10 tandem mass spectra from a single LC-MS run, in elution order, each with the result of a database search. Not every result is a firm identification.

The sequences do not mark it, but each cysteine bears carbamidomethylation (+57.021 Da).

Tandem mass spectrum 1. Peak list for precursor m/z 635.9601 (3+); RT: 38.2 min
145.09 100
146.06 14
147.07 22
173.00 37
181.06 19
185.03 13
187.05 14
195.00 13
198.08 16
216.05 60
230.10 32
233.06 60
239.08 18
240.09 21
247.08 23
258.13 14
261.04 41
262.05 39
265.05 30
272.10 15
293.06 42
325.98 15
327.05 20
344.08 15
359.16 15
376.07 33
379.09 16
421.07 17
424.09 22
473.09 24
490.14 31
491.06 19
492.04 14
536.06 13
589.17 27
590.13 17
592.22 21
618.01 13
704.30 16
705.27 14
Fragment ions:
147.07 → y1 +K
262.05 → y2 +D
376.07 → y3 +N
490.14 → y4 +N
589.17 → y5 +V
173.00 → b2 +TA
473.09 → y4-NH3
145.09 → a2
704.30 → y6 or y11^2+
Best candidate: TATKPYYTM(+15.99)EDVNNDK - 99%
Calculated monoisotopic mass: 1904.8462 Da | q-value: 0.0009 | From protein: Conserved structural protein (ORF84, F1D1A6)

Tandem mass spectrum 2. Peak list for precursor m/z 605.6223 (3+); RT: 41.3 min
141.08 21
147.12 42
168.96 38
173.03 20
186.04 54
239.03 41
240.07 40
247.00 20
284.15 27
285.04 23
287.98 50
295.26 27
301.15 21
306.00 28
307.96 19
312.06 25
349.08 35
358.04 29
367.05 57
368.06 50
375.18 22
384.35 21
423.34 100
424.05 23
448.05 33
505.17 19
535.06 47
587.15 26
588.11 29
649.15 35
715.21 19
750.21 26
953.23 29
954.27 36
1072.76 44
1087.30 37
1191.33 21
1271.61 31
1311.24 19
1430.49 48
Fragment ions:
147.12 → y1 +K
349.08 → y3 +TT
448.05 → y4 +V
535.06 → y5 +S
649.15 → y6 +N
750.21 → y7 +T
186.04 → b2 +GQ
301.15 → b3 +D
168.96 → b2-NH3
Best candidate: GQDTVGQYSETNSVTTK - 99%
Calculated monoisotopic mass: 1813.8330 Da | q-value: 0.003 | From protein: Uncharacterized protein ORF126 (ORF126, F1D1E9)

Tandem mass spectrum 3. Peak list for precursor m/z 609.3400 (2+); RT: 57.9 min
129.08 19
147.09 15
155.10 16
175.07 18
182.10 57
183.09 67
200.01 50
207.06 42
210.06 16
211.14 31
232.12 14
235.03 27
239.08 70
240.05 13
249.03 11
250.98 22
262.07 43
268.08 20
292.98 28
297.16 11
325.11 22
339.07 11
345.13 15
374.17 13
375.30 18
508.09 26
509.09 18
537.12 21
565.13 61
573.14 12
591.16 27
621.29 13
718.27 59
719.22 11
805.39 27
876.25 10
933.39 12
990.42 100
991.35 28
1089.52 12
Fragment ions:
175.07 → y1 +R
232.12 → y2 +G
345.13 → y3 +L
508.09 → y4 +Y
621.29 → y5 +I
718.27 → y6 +P
805.39 → y7 +S
876.25 → y8 +A
933.39 → y9 +G
990.42 → y10 +G
1089.52 → y11 +V
210.06 → b2-H2O
268.08 → b3-NH3
325.11 → b4-NH3
200.01 → a2
719.22 → y6 M+1
991.35 → y10 M+1
Best candidate: QVGGASPIYLGR - 99%
Calculated monoisotopic mass: 1216.6564 Da | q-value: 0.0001 | From protein: Conserved structural protein (ORF84, F1D1A6)

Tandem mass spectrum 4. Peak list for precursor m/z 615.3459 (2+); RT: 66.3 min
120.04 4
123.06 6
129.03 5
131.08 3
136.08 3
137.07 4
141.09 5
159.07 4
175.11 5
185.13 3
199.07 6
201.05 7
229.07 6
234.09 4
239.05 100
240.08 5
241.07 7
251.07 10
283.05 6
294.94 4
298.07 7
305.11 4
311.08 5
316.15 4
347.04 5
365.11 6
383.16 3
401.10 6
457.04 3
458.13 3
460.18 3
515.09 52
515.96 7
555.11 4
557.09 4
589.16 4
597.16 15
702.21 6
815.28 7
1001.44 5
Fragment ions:
175.11 → y1 +R
460.18 → y4 +GVE
589.16 → y5 +E
702.21 → y6 +I
815.28 → y7 +L
1001.44 → y9 +SV
229.07 → b2 +VE
316.15 → b3 +S
298.07 → b3-H2O
201.05 → a2
Best candidate: VESVLIEGVER - 90%
Calculated monoisotopic mass: 1228.6663 Da | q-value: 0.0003 | From protein: Conserved structural protein (ORF84, F1D1A6)

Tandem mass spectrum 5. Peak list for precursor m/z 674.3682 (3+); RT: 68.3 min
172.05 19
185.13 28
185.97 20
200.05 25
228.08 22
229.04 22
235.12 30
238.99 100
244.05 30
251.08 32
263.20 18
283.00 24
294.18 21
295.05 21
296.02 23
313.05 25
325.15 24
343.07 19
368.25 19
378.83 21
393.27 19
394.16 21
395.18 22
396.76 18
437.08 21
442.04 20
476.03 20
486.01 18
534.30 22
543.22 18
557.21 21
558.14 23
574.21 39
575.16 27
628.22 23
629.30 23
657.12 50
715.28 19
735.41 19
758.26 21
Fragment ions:
294.18 → y2 +M(+15.99)K
393.27 → y3 +V
735.41 → y6 +VDK
368.25 → y6^2+
200.05 → b2 +QA
313.05 → b3 +I
296.02 → b3-NH3
394.16 → b4-H2O
395.18 → b4-NH3
557.21 → b5-H2O
628.22 → b6-H2O
172.05 → a2
Best candidate: QAIVYAINNEGIVDKVM(+15.99)K - 90%
Calculated monoisotopic mass: 2020.0663 Da | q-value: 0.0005 | From protein: Peptide ABC transporter, periplasmic peptide-binding protein (VC_0171, Q9KVH5)

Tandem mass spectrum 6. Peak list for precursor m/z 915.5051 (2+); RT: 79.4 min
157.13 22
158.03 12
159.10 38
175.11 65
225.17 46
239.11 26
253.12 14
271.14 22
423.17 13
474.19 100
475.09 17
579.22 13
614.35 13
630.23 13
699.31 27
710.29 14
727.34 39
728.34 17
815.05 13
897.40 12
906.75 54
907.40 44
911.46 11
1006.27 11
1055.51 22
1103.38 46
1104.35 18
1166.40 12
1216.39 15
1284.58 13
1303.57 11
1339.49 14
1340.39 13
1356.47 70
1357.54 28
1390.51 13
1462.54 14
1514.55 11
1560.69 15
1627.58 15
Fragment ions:
175.11 → y1 +R
474.19 → y4 +SVL
1006.27 → y9
1103.38 → y10 +P
1216.39 → y11 +L
1303.57 → y12 +S
1390.51 → y13 +S
1560.69 → y15 +VA
614.35 → b6
727.34 → b7 +L
911.46 → b9 +PS
1055.51 → b11 +SG
1356.47 → b13 +WD
271.14 → y2-NH3
253.12 → b2-NH3
423.17 → b4-NH3
710.29 → b7-NH3
1339.49 → b13-NH3
699.31 → a7
906.75 → parent-H2O^2+
907.40 → parent-NH3^2+
159.10 → Imm-W
475.09 → y4 M+1
728.34 → b7 M+1
1104.35 → y10 M+1
1340.39 → b13-NH3 M+1
1357.54 → b13 M+1
Best candidate: RIVASSLPSSGWDSVLR - 99%
Calculated monoisotopic mass: 1828.9795 Da | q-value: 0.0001 | From protein: Uncharacterized protein ORF76 (ORF76, F1D198)

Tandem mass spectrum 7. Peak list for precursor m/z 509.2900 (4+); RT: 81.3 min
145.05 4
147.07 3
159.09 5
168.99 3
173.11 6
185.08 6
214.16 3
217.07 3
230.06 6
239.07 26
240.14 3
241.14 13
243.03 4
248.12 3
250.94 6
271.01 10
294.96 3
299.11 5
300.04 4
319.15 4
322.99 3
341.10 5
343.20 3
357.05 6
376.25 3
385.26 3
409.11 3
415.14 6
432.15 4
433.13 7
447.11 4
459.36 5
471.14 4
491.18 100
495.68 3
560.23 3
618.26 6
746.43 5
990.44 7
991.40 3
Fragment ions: no ion series assigned
Best candidate: unassigned

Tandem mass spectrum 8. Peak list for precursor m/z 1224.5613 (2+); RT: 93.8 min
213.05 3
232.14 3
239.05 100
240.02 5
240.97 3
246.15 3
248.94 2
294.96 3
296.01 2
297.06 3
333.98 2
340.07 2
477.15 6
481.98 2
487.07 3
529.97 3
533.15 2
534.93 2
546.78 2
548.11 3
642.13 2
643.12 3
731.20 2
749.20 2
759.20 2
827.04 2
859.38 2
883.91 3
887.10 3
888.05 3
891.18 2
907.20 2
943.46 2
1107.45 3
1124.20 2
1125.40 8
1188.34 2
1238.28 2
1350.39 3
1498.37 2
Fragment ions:
246.15 → y2 +VK
477.15 → y4 +AC
548.11 → y5 +A
248.94 → b2 +TM(+15.99)
643.12 → y6-H2O
Best candidate: TM(+15.99)GEWHDQADNIFPELAACVK - 90%
Calculated monoisotopic mass: 2447.0886 Da | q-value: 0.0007 | From protein: Conserved structural protein (ORF84, F1D1A6)

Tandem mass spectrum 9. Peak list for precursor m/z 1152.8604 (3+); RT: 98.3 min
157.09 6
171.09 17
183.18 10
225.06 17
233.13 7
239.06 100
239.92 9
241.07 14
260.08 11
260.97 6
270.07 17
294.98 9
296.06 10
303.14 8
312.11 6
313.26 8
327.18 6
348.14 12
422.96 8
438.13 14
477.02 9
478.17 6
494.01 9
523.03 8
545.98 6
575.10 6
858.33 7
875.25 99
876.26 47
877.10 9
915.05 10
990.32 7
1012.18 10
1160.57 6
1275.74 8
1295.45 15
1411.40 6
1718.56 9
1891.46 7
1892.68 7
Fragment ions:
303.14 → y2 +KR
875.25 → y6
438.13 → y6^2+
990.32 → y7 +D
1295.45 → y10 +AAY
1275.74 → y21^2+
171.09 → b2 +VA
270.07 → b3 +V
157.09 → y1-H2O
575.10 → y4-NH3
858.33 → y6-NH3
876.26 → y6 M+1
Best candidate: VAVVCYGGTPYSPITSSCFDAAYDPWCEKR - 90%
Calculated monoisotopic mass: 3455.5261 Da | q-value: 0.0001 | From protein: Uncharacterized protein ORF127 (ORF127, F1D1F0)

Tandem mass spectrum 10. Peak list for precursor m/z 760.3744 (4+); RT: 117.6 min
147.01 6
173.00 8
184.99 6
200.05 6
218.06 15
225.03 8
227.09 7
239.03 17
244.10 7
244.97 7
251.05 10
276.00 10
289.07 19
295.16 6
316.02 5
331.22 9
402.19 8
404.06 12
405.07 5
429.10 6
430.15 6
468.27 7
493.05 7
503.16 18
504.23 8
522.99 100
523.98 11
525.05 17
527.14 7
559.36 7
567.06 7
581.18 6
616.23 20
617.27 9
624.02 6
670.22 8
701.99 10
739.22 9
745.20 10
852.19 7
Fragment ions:
147.01 → y1 +K
218.06 → y2 +A
331.22 → y3 +L
402.19 → y4 +A
503.16 → y5 +T
616.23 → y6 +I
276.00 → b2 +DC
404.06 → b3 +Q
567.06 → b4 +Y
739.22 → b6 +TA
852.19 → b7 +L
200.05 → y2-H2O
504.23 → y5 M+1
617.27 → y6 M+1
Best candidate: DCQYTALLEDKILAEDEDGNEITALAK - 99%
Calculated monoisotopic mass: 3037.4438 Da | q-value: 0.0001 | From protein: Putative major head protein (ORF122, F1D1E5)

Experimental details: The study's record names Vibrio cholerae O1 biovar El Tor str. N16961 and Vibrio phage ICP1_2006_E. The study asks whether the phage satellite PLE11 builds hybrid tails from its own and ICP1 phage tail proteins. Purified virions from ICP1 infection of PLE-negative Vibrio cholerae (ICP1 virions) and of PLE11-positive V. cholerae (PLE11 virions) were analysed by gel-based proteomics to find their structural protein composition. Experimental condition: strain: ICP1_2006_Dha_E deltaCRISPR deltacas2-3; material: purified ICP1 virions; genotype: PLE-negative host; treatment: infection with ICP1_2006_Dha_E deltaCRISPR deltacas2-3 at MOI 2.5. Proteolysis: trypsin. For these measurements the instrument was Orbitrap Fusion Lumos and fragmentation was done by HCD. Fragments were measured at unit resolution, so match them within 0.5 m/z.